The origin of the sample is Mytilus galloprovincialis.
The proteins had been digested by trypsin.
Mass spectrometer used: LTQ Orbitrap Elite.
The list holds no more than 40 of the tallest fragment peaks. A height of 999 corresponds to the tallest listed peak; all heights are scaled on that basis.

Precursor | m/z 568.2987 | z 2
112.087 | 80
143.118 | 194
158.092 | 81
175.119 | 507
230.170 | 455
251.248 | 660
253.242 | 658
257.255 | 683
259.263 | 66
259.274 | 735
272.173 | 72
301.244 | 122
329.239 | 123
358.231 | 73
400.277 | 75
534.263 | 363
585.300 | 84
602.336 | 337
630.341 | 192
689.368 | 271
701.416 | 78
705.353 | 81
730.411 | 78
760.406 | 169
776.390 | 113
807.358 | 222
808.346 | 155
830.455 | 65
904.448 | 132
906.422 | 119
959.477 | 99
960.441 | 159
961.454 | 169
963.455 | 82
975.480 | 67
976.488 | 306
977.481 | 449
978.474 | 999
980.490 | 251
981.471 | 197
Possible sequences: {"(+229.16)-VASDSANSR": "high, 99%"}
Modified residues: a TMT 6/10/11-plex tag on the N-terminus
Elemental formula: C42[13C]4H79N14[15N]O18
Theoretical neutral mass: 1134.5832 Da
Precursor mass error: -0.3 ppm
Matched intensity: 29%
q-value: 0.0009
Order not fixed by the main ion series: S3-D4, N7-S8
Fragment ions: imm(R-NH3) (112.087), y1-NH3 (158.092), y1 (175.119), whole tag (230.170), a1 (301.244), b1 (329.239), b2 (400.277), y5 (534.263), b4 (602.336), b5 (689.368), b6 (760.406), y8 (807.358)